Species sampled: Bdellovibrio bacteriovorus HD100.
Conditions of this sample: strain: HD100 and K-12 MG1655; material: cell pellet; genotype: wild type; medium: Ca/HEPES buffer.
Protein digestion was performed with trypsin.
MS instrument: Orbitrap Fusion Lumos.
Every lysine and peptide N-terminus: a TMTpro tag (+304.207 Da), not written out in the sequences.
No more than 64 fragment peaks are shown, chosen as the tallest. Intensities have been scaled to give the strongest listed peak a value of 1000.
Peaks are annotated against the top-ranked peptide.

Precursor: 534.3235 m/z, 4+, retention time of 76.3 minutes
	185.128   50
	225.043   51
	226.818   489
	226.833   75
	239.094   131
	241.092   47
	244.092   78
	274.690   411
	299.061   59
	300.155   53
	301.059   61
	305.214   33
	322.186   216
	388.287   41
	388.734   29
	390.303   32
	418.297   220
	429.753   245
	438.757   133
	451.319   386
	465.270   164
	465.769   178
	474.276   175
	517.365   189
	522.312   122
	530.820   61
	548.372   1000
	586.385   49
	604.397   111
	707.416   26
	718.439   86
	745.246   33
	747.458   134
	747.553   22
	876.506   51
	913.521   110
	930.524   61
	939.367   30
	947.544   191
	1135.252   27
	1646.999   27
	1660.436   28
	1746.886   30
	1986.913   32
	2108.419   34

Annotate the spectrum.
y2 = 548.37; y2^2+ = 274.69; y1 = 451.32; b1 = 418.30; b7 = 947.54; b2 = 517.37; b3 = 604.40; b4 = 718.44; internal-DQ = 244.09; b7-NH3 = 930.52; internal-ALD = 300.16; b6 = 876.51; internal-AL = 185.13; b3-H2O = 586.39; whole tag = 305.21; a1 = 390.30

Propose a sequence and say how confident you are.
1. IVSNTGALALDQVPK | near certain